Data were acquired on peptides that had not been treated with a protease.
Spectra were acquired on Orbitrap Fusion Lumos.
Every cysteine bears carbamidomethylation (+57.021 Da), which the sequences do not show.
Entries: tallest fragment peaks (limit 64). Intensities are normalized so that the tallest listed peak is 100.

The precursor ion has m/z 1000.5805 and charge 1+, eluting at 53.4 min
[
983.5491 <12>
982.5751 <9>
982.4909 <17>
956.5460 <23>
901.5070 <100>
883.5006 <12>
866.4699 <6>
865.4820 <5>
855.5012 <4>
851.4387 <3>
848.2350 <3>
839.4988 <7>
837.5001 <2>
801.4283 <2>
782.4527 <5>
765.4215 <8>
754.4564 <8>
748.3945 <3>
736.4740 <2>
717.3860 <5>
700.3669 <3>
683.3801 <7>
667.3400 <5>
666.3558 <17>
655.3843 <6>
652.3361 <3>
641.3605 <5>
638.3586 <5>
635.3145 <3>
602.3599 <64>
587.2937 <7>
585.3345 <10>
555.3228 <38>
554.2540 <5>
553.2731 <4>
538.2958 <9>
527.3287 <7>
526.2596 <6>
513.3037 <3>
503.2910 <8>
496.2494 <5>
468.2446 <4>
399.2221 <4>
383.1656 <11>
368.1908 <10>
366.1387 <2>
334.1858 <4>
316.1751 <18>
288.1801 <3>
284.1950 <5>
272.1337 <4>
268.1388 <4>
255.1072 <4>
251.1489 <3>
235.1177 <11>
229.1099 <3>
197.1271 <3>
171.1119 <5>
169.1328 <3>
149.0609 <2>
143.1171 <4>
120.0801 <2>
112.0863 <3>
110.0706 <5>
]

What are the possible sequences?
GLIDRQVTV (prob. 0.99)

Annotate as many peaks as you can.
112.0863 is immonium R-NH3; 143.1171 is a2; 171.1119 is b2; 284.1950 is b3; 399.2221 is b4; 527.3287 is a5; 538.2958 is b5-NH3; 555.3228 is b5; 585.3345 is y5-NH3; 602.3599 is y5; 655.3843 is a6; 666.3558 is b6-NH3; 683.3801 is b6; 717.3860 is y6; 754.4564 is a7; 765.4215 is b7-NH3; 782.4527 is b7; 855.5012 is a8; 865.4820 is b8-H2O; 866.4699 is b8-NH3; 883.5006 is b8; 983.5491 is prec-NH3

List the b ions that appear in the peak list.
b2, b3, b4, b5, b6, b7 and b8.